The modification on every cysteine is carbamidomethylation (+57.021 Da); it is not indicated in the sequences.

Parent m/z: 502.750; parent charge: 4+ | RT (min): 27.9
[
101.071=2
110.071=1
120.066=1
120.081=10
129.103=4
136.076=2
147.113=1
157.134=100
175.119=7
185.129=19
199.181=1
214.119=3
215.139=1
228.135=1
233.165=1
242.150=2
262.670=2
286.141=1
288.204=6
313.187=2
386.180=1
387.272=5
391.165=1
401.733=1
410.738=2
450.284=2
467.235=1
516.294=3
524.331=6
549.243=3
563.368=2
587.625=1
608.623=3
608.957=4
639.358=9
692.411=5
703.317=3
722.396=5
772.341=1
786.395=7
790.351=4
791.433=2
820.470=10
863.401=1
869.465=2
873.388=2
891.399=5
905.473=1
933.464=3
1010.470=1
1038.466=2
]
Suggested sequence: AIGGDRYPGSTFM[Oxidation]DHVLR, 99%
Modifications: oxidation on M13; Elemental formula: C87H134N26O27S; Calculated mass: 2006.9632 Da; Explained intensity: 73%
Ions assigned: 157.134: a2 | 185.129: b2 | 120.081: Imm-F | 639.358: y5 | 175.119: y1 | 786.395: y6 | 288.204: y2 | 524.331: y4 | 387.272: y3 | 722.396: y6-CH4SO | 608.957: y16³⁺ M+1 | 933.464: y7 | 608.623: y16³⁺ | 136.076: Imm-Y | 869.465: y7-CH4SO | 242.150: b3 | 262.670: y4²⁺ | 110.071: Imm-H | 386.180: internal-GGDR | 467.235: y7²⁺ | 228.135: internal-IGG

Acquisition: Sample: Homo sapiens. Sample conditions: clinical group: histologically normal; time: adult; material: B cells; extract: basic reversed-phase peptide fractionation; method: basic reversed-phase fractionation, LTQ Orbitrap Velos; fraction: 06. Fragmentation type: HCD.